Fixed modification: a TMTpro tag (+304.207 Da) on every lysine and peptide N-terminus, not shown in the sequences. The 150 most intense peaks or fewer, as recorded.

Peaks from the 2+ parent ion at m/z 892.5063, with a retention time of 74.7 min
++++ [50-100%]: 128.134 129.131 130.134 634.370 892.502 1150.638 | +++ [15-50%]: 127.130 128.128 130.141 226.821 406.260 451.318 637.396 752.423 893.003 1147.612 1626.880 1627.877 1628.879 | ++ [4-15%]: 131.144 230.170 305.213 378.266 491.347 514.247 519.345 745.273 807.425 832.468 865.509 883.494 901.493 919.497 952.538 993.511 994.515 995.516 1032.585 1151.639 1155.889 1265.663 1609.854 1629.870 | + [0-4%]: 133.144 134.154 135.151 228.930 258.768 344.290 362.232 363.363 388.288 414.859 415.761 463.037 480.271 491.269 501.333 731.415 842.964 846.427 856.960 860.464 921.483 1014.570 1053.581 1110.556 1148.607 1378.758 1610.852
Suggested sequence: TIDPTSIDWK (99%)
Mods: only the fixed ones | Molecular formula: C69[13C]14H132N14[15N]4O24 | Precursor error: -1.8 ppm | Matched intensity: 78% | Backbone bonds with an ion: 9 of 9 | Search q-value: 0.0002
Explained peaks: [(451.318, "y1"), (637.396, "y2"), (752.423, "y3"), (865.509, "y4"), (952.538, "y5"), (1053.581, "y6"), (1150.638, "y7"), (1265.663, "y8"), (1378.758, "y9"), (406.260, "b1"), (519.345, "b2"), (634.370, "b3"), (832.468, "b5"), (919.497, "b6"), (1032.585, "b7"), (1147.612, "b8"), (501.333, "b2-H2O"), (901.493, "b6-H2O"), (1014.570, "b7-H2O"), (378.266, "a1"), (491.347, "a2"), (883.494, "precursor-H2O(2+)"), (892.502, "precursor(2+)"), (514.247, "PTSID internal"), (305.213, "whole tag"), (127.130, "tag reporter"), (128.128, "tag reporter"), (128.134, "tag reporter"), (129.131, "tag reporter"), (130.134, "tag reporter"), (130.141, "tag reporter"), (131.144, "tag reporter"), (133.144, "tag reporter"), (134.154, "tag reporter"), (135.151, "tag reporter"), (893.003, "precursor(2+) 13C"), (1148.607, "b8 13C"), (1151.639, "y7 13C")]

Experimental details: The sample was sourced from Bdellovibrio bacteriovorus HD100. The sample: strain: HD100 and K-12 MG1655; material: cell pellet; genotype: wild type; medium: Ca/HEPES buffer. Digestion protease: trypsin. The mass spectrometer was Orbitrap Fusion Lumos.